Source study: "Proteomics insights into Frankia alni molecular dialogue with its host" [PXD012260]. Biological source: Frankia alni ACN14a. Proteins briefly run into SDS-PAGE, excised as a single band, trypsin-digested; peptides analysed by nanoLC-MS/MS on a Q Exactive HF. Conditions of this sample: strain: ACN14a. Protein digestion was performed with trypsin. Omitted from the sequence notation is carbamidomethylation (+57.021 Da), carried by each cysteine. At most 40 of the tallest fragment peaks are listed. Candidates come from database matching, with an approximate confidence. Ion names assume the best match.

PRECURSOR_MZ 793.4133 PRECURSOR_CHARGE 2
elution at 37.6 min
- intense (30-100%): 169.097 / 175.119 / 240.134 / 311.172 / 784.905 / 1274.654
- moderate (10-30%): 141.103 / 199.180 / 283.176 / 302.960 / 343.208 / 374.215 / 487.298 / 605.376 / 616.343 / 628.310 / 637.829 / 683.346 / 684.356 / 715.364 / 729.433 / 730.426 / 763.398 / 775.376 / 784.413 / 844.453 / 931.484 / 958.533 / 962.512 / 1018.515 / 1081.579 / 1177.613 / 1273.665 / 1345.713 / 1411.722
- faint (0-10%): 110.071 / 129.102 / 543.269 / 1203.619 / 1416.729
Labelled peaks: 175.119 y1 | 543.269 b11(2+) | 628.310 b6 | 715.364 y15(2+) | 730.426 y8 | 784.413 precursor-18(2+) | 784.905 precursor-17(2+) | 958.533 y10 | 1411.722 b15
Leading candidate: RVAEGDVESAAAALAR
Posterior probability: 90%
Other contenders: none found
Modified residues: none | Matched intensity: 28% | Protein match: Riboflavin biosynthesis protein (ribF, Q0RDS9) | Organism: Frankia alni | Observed mass: 1584.812 Da